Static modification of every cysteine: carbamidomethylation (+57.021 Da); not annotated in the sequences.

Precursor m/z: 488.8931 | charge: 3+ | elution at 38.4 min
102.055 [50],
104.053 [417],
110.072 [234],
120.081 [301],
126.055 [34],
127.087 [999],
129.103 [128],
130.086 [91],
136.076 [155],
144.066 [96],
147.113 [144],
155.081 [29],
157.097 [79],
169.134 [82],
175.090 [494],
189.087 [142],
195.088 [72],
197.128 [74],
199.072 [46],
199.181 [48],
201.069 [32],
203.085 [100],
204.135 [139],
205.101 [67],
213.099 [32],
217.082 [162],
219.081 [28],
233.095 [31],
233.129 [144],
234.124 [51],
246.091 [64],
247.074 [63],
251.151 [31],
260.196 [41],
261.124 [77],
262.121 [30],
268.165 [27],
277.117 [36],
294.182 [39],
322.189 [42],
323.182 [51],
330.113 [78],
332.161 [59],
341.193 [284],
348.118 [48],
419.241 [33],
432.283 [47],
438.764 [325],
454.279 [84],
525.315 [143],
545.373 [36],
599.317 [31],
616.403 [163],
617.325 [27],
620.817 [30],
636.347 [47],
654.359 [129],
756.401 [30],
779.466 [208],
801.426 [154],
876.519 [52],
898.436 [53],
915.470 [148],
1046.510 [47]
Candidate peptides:
- AMDTMNFEALHGK [very strong, 99%]
Formula: C62H97N17O20S2; Calculated mass: 1463.6537 Da; Mass error: +2.6 ppm; Share of listed intensity explained: 57%; Cleavages seen: 10 of 12; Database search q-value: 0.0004; Observed mass: 1463.657 Da; Order not fixed by the main ion series: A1-M2, D3-T4
Interpreted peaks: {"y1": 147.113, "y2": 204.135, "y3": 341.193, "y4": 454.279, "y5": 525.315, "y6": 654.359, "y7": 801.426, "y8": 915.470, "y9": 1046.510, "b2": 203.085, "y1-H2O": 129.103, "y1-NH3": 130.086, "y3-H2O": 323.182, "y6-H2O": 636.347, "y8-NH3": 898.436, "a2": 175.090, "internal DT-CO": 189.087, "internal HG": 195.088, "internal DT-H2O": 199.072, "internal TM-CO": 205.101, "internal DT": 217.082, "internal MD-CO": 219.081, "internal TM": 233.095, "internal NF-CO": 234.124, "internal MN": 246.091, "internal MD": 247.074, "internal LH": 251.151, "internal NF": 262.121, "internal FE": 277.117, "internal ALH": 322.189, "immonium E": 102.055, "immonium M": 104.053, "immonium H": 110.072, "immonium F": 120.081}

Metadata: Cleaved with trypsin. Fragmentation = HCD.